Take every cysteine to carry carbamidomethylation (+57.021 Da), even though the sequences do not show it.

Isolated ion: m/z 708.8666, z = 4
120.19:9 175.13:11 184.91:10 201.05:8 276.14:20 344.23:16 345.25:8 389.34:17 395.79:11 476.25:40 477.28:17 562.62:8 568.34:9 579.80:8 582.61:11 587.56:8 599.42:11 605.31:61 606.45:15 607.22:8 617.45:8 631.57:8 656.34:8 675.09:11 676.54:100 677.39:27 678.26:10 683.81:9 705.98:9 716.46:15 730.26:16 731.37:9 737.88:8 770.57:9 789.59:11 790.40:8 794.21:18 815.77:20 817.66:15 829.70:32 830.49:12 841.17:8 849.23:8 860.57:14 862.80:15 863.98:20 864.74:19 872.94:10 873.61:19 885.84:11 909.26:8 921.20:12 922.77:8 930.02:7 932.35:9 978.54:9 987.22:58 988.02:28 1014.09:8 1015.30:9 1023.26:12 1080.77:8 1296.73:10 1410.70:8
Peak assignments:
175.13  y1 +R
276.14  y2 +T
389.34  y3 +L
476.25  y4 +S
605.31  y5 +E
676.54  y6 +A
789.59  y7 +I
860.57  y8 +A
794.21  b13²⁺
829.70  b14²⁺ +A
872.94  b15²⁺ +S
582.61  b15³⁺
987.22  b17²⁺ +LD
815.77  b22³⁺
344.23  b3-H2O
617.45  b5-H2O
863.98  b15-H2O²⁺
120.19  F immonium
477.28  y4+i
606.45  y5+i
677.39  y6+i
Assignment: FTLSWLKDHLDTEASLDAIAESLTR
Probability correct: 0.99
Modified residues: none | Chemical formula: C126H198N32O42 | Backbone bonds with an ion: 11 of 24 | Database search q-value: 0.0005 | Neutral mass: 2831.437 Da | Residues whose order the peaks leave open: F1-E13, L16-D17

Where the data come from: Organism of origin: Methylorubrum extorquens PA1. Sample details: strain: PA1; material: bacterial cells. The sample was digested using trypsin. MS instrument: Orbitrap Fusion | fragmentation: HCD. Low-resolution MS/MS; allow 0.5 m/z on fragment masses.